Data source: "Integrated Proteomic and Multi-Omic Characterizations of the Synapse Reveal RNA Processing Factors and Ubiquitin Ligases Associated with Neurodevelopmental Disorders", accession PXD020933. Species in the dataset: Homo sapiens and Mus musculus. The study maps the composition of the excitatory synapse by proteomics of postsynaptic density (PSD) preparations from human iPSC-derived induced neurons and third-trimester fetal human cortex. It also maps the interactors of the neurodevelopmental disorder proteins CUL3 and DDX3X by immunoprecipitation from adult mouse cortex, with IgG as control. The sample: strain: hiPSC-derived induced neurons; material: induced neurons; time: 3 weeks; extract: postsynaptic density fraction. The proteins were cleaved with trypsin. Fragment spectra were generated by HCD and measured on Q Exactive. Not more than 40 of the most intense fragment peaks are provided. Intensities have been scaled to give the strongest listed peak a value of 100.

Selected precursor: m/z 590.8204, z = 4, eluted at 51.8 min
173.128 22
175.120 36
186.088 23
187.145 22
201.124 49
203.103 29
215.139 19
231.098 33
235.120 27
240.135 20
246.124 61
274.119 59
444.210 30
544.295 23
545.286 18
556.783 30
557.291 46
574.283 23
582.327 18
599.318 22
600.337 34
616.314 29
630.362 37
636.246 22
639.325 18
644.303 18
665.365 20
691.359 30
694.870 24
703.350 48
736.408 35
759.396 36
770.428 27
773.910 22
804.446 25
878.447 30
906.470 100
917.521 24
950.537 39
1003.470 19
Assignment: LKQTEITSATQNQLLFHM(+15.99)LK
Confidence: 90%
Runners-up: none close
PTMs: oxidation on M18; Elemental formula: C104H174N28O32S; Monoisotopic mass: 2359.2570 Da; Share of listed intensity explained: 16%; Observed mass: 2359.252 Da
Peak assignments:
173.128 22 ?
175.120 36 ?
186.088 23 ?
187.145 22 ?
201.124 49 ?
203.103 29 ?
215.139 19 ?
231.098 33 ?
235.120 27 ?
240.135 20 ?
246.124 61 ?
274.119 59 ?
444.210 30 ?
544.295 23 y4
545.286 18 ?
556.783 30 ?
557.291 46 ?
574.283 23 ?
582.327 18 b5-H2O
599.318 22 ?
600.337 34 b5
616.314 29 ?
630.362 37 ?
636.246 22 ?
639.325 18 ?
644.303 18 ?
665.365 20 ?
691.359 30 y5
694.870 24 y11^2+
703.350 48 ?
736.408 35 ?
759.396 36 ?
770.428 27 ?
773.910 22 y13^2+
804.446 25 y6
878.447 30 ?
906.470 100 ?
917.521 24 y7
950.537 39 ?
1003.470 19 ?